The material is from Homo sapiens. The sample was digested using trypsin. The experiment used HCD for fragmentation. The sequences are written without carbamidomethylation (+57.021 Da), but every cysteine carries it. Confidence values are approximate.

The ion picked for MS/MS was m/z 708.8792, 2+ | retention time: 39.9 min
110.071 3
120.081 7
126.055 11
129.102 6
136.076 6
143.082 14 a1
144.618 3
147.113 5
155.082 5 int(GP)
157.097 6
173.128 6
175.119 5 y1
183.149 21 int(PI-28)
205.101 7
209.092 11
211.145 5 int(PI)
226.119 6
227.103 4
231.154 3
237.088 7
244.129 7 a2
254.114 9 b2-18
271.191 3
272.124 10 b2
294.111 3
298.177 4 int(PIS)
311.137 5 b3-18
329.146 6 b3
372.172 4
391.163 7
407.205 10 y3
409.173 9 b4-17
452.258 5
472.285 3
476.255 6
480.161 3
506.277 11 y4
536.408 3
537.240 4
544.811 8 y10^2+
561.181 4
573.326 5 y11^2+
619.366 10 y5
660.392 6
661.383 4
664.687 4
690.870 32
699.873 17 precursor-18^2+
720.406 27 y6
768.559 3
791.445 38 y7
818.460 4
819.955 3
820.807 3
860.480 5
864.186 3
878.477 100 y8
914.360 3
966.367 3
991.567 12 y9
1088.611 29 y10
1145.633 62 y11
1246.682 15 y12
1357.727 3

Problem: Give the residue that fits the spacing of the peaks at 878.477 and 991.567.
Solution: The spacing comes out at 113.090. That corresponds to leucine or isoleucine (L/I), residue mass 113.084.

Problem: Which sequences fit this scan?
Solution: (ac)-QTGPISATLVMTR
Conf.: almost certain

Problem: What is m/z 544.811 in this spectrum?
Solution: What appears at m/z 544.811 is y10^2+, namely the last 10 residues (PISATLVMTR), charge 2+.

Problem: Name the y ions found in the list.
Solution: y1, y3, y4, y5, y6, y7, y8, y9, y10, y11 and y12.